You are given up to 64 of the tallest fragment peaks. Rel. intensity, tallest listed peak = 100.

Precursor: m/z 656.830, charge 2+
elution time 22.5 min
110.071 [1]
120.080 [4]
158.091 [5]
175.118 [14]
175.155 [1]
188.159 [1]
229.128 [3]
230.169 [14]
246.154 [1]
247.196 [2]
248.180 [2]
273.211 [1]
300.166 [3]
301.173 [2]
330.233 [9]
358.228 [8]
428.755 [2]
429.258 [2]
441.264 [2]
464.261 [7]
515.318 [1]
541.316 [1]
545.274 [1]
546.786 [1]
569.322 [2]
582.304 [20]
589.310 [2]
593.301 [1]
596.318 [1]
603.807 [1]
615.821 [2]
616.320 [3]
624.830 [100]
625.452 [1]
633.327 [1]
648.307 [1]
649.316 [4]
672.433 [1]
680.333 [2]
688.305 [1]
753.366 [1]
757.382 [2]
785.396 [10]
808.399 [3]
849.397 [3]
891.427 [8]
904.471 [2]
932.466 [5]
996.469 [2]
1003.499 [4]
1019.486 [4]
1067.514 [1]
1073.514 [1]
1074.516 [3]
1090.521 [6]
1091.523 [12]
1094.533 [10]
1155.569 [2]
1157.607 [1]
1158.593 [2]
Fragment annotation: y(1) 175.12, y(2) 246.15, y(4) 464.26, y(5) 593.30, y(6) 680.33, y(7) 808.40, b(1) 358.23, b(3) 633.33, b(5) 849.40, b(6) 996.47, b(7) 1067.51, y(1)-NH3 158.09, y(2)-NH3 229.13, y(3)-NH3 300.17, y(8)-CH4SO 891.43, b(2)-CH4SO 441.26, b(3)-CH4SO 569.32, b(5)-CH4SO 785.40, b(6)-CH4SO 932.47, b(7)-CH4SO 1003.50, a(1) 330.23, precursor-CH4SO++ 624.83, precursor-NH3++ 648.31, immonium F 120.08, tag ion 230.17
Sequences that fit:
#1 [+229.1629]-QM[+15.9949]QSEFAAR | secure, 99%
Modifications: a TMT 6/10/11-plex tag on the N-terminus and oxidation on M2 | Chemical formula: C52[13C]4H90N15[15N]O18S | Theoretical neutral mass: 1311.6444 Da | Matched intensity: 67% | Bond coverage: 8 of 8 | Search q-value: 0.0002

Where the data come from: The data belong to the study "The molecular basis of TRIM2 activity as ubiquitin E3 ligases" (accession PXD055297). Organisms in this study: Homo sapiens and Mus musculus. Sample details: method: TMT isobaric labelling, high pH reversed-phase fractionation, nanoLC-MS/MS DDA; fraction: fraction 7. The proteins underwent trypsin digestion. Acquired with HCD fragmentation.